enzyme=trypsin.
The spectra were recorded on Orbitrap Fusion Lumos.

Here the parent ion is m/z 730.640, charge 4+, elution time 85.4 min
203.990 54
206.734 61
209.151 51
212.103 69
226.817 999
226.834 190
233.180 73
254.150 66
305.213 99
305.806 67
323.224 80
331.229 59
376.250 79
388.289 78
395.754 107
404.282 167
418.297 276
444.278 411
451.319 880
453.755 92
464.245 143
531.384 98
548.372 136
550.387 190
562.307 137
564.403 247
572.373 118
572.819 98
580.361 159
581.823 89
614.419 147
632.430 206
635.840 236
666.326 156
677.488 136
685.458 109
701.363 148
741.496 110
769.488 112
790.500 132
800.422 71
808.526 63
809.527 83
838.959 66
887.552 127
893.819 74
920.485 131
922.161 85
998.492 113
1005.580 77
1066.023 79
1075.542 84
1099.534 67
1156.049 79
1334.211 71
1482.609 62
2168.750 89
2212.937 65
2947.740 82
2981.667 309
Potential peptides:
  (tmtpro)-LDEHQPVFMPVGAFC(cam)PPLEK(tmtpro) 0.90
Modified residues: a TMTpro tag on the N-terminus, carbamidomethylation on C15 and a TMTpro tag on K20
Neutral mass: 2918.531 Da
Marked peaks: 451.319 y1, 444.278 y5 2+, 418.297 b1, 635.840 b8 2+, 580.361 y2, 701.363 b9 2+, 464.245 b5 2+, 562.307 b7 2+, 790.500 y4, 887.552 y5, 395.754 y4 2+, 305.213 tag ion, 254.150 internal PVG